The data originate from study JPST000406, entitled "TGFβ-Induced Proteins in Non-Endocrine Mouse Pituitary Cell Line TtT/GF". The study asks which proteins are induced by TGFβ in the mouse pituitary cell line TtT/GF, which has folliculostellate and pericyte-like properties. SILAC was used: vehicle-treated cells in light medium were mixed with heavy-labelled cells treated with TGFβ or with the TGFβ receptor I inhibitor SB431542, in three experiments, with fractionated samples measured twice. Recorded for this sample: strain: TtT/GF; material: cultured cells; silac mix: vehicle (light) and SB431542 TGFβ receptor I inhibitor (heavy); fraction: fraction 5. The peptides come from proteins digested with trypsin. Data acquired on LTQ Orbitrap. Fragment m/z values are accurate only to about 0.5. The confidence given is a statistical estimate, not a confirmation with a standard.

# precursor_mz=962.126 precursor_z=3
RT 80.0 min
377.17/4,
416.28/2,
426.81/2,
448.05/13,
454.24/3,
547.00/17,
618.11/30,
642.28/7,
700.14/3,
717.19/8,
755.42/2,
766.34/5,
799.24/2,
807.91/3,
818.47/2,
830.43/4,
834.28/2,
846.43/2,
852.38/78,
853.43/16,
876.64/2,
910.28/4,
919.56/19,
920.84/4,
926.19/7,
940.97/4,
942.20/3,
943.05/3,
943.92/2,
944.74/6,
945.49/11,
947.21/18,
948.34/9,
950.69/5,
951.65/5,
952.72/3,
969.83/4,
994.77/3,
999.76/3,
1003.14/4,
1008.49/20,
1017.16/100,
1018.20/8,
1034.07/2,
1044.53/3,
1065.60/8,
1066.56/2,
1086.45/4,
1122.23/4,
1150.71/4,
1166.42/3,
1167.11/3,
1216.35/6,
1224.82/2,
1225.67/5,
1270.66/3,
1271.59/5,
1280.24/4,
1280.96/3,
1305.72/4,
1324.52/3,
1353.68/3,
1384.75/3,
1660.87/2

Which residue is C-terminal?
Arginine, R.

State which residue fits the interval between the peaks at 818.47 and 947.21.
Peak-to-peak difference 128.74; matches glutamate (E), residue mass 129.04.

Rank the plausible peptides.
YYLIHQEPPENFQC(cam)NVPLGMESGR(+6)
Est. probability: 99%

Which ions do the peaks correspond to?
426.81 is y8^2, 454.24 is y4, 642.28 is y6, 755.42 is y7, 766.34 is b12^2, 807.91 is y14^2, 818.47 is b6, 830.43 is b13^2, 852.38 is y8, 853.43 is y8+i, 919.56 is a7, 920.84 is y16^2, 947.21 is b7, 948.34 is b7+i, 951.65 is y9, 952.72 is y9+i, 1017.16 is b16^2, 1044.53 is b8, 1122.23 is b18^2, 1150.71 is b19^2, 1216.35 is b20^2, 1225.67 is y11, 1270.66 is b10, 1353.68 is y12, 1384.75 is b11

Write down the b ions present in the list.
b6, b7, b8, b10, b11, b12, b13, b16, b18, b19 and b20.

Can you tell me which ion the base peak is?
That peak, m/z 1017.16, is b16^2: the first 16 residues (YYLIHQEPPENFQCNV), charge 2+.